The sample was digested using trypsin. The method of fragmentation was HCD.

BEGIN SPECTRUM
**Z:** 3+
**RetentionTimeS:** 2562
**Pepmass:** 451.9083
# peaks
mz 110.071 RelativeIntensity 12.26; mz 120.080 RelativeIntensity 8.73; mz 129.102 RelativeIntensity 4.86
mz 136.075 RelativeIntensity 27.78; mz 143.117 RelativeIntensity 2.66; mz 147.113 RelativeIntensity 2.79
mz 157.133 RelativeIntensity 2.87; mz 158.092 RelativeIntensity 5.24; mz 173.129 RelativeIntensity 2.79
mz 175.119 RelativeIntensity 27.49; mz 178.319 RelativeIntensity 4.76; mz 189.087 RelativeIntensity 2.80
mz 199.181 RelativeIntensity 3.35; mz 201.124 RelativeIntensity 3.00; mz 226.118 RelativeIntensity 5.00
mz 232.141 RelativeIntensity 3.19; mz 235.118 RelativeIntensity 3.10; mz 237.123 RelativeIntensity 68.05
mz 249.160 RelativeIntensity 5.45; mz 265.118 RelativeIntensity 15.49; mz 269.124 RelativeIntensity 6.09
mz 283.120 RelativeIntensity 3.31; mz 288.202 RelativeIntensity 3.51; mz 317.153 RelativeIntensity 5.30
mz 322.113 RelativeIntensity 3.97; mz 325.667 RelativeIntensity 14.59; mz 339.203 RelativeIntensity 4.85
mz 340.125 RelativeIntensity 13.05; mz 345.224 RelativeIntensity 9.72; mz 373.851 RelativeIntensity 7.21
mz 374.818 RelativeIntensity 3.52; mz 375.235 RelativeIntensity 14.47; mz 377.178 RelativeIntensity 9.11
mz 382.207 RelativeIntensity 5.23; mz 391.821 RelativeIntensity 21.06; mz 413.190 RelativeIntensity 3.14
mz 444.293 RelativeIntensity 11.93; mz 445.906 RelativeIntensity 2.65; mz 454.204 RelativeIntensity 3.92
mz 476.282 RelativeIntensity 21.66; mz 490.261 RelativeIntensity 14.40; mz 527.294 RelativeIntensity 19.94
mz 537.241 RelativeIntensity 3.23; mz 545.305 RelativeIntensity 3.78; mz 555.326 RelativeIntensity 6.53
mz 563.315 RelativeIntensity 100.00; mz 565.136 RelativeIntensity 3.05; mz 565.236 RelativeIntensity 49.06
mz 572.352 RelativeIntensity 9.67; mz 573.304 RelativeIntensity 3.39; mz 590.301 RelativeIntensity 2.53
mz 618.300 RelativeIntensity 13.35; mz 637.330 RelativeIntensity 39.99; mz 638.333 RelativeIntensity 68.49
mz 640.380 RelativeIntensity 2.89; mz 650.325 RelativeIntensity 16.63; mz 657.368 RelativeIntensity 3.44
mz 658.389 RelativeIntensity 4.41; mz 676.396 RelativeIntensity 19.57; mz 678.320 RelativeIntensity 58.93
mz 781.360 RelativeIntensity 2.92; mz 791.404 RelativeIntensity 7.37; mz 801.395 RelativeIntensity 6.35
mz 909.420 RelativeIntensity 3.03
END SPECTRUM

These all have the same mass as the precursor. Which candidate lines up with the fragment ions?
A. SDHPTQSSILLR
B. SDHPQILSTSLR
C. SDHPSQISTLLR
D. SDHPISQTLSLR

SDHPQILSTSLR, listed as B. b and y ions that find a matching peak: 4 for A, 12 for B, 4 for C and 5 for D.

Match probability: 99%
Annotated peaks:
175.119  y1+
288.202  y2+
375.235  y3+
476.282  y4+
563.315  y5+
676.396  y6+
340.125  b3+
565.236  b5+
283.120  b5++
678.320  b6+
791.404  b7+
590.301  b11++
158.092  y1-NH3+
545.305  y5-H2O+
658.389  y6-H2O+
322.113  b3-H2O+
537.241  a5+
650.325  a6+
445.906  precursor-H2O+++
173.129  int LS-CO
189.087  int ST
201.124  int LS
226.118  int PQ
235.118  int HP
339.203  int PQI
110.071  imm. H